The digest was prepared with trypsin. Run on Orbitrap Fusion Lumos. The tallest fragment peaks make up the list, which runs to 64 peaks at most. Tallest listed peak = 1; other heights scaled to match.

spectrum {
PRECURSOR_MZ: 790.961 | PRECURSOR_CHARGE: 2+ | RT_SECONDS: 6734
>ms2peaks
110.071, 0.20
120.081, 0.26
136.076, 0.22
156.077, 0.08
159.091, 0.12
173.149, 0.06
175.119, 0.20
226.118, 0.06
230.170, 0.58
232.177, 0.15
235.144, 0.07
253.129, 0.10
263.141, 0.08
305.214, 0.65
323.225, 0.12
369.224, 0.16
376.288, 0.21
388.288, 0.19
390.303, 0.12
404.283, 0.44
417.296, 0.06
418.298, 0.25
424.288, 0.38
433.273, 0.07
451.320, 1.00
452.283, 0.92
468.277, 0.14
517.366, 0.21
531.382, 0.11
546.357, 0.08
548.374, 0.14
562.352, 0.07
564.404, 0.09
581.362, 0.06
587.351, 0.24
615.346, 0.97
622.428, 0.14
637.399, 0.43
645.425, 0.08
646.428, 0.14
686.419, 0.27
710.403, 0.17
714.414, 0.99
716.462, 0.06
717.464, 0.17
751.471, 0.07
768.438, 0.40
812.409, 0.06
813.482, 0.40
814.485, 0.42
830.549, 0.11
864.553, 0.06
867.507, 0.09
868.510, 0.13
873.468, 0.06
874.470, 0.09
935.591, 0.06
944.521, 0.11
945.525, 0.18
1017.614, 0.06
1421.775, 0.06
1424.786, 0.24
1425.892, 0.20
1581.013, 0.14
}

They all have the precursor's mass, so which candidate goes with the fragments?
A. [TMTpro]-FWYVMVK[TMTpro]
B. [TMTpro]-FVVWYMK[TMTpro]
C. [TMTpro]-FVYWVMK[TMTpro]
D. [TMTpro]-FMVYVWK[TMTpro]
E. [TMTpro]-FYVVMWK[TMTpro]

E, that is, [TMTpro]-FYVVMWK[TMTpro]. Matched ions (b and y): 2 for A, 2 for B, 4 for C, 4 for D and 9 for E.

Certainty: 0.99
Marked peaks: 120.081 imm(F) | 136.076 imm(Y) | 159.091 imm(W) | 235.144 int(YV-CO) | 263.141 int(YV) | 305.214 tag ion | 424.288 a1 | 451.320 y1 | 452.283 b1 | 587.351 a2 | 615.346 b2 | 637.399 y2 | 686.419 a3 | 714.414 b3 | 768.438 y3 | 813.482 b4 | 867.507 y4 | 944.521 b5